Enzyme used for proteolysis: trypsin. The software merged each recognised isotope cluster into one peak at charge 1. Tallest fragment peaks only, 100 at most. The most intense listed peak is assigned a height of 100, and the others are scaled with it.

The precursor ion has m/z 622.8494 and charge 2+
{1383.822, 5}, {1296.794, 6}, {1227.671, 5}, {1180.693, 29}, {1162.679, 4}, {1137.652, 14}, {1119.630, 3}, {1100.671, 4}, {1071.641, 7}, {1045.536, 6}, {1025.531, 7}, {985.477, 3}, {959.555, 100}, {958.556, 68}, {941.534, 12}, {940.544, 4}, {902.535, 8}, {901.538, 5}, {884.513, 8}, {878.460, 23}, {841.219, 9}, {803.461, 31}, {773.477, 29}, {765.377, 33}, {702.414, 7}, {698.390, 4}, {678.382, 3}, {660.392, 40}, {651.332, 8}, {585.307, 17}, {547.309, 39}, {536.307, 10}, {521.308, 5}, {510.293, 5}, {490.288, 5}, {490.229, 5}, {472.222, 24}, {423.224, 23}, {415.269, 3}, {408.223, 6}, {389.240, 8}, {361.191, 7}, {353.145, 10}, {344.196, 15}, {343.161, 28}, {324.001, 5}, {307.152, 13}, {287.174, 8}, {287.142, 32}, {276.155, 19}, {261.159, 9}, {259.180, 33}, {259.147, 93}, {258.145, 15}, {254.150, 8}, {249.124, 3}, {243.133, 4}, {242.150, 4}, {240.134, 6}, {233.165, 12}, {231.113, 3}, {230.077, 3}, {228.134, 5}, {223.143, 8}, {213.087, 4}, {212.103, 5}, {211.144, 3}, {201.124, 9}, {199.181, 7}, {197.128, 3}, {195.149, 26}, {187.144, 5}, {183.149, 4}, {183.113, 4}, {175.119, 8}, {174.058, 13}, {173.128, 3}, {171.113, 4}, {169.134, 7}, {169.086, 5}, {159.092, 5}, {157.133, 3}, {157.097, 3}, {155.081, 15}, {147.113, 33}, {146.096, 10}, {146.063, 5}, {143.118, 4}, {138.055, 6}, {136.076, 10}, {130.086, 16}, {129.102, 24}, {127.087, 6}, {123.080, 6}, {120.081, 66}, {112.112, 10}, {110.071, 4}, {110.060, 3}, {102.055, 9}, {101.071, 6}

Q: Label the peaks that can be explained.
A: 147.113: y1+ +K; 276.155: y2+ +E; 389.240: y3+ +L; 490.288: y4+ +T; 547.309: y5+ +G; 660.392: y6+ +L; 773.477: y7+ +L; 901.538: y8+ +Q; 958.556: y9+ +G; 1071.641: y10+ +L; 174.058: b1+ +(ac)-M; 287.142: b2+ +L; 472.222: b4+ +GQ; 585.307: b5+ +L; 698.390: b6+ +L; 129.102: y1-H2O+; 130.086: y1-NH3+; 258.145: y2-H2O+; 884.513: y8-NH3+; 940.544: y9-H2O+; 941.534: y9-NH3+; 146.063: a1+; 259.147: a2+; 101.071: imm(Q); 102.055: imm(E)

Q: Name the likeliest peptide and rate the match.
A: {"(ac)-MLGQLLGTLEK": 0.85}